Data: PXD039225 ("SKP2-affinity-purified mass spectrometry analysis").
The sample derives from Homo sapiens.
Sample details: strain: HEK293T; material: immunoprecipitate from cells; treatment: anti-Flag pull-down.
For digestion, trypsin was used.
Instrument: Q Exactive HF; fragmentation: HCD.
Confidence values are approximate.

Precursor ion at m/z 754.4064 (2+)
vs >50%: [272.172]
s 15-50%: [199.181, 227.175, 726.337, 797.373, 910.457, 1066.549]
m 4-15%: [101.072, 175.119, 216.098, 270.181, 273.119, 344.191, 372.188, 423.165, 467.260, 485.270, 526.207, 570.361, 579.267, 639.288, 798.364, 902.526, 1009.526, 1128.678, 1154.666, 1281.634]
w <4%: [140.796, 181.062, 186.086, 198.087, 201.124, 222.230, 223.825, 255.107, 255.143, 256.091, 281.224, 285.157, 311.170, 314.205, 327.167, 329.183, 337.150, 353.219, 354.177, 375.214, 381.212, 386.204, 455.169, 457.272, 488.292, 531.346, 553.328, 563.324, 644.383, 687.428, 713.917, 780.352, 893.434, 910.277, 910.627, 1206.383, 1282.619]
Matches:
* LLSQGVIAFRC(triox)PR - 90%
Molecular formula: C65H110N20O19S; Calculated mass: 1506.7977 Da; Precursor error: +0.4 ppm; Cleavages seen: 11 of 12; Protein: S-phase kinase-associated protein 2 (SKP2, Q13309); Protein positions: 155-167; Taxon: Homo sapiens; Order not fixed by the main ion series: none
Peak labels: Imm-Q = 101.07 | y1 = 175.12 | int QG = 186.09 | int SQ-18 = 198.09 | a2 = 199.18 | int LS = 201.12 | int SQ = 216.10 | b2 = 227.18 | int SQG-18 = 255.11 | y2-17 = 255.14 | int GVI = 270.18 | y2 = 272.17 | int SQG = 273.12 | int QGV = 285.16 | int LSQ-18 = 311.17 | b3 = 314.21 | int LSQ = 329.18 | int SQGV = 372.19 | int AFR = 375.21 | int LSQG = 386.20 | y3 = 423.17 | int FRC(triox) = 455.17 | int AFRC(triox) = 526.21 | y4 = 579.27 | y5 = 726.34 | y6-17 = 780.35 | y6 = 797.37 | y7-17 = 893.43 | y7 = 910.46 | y8 = 1009.53 | y9 = 1066.55 | y11 = 1281.63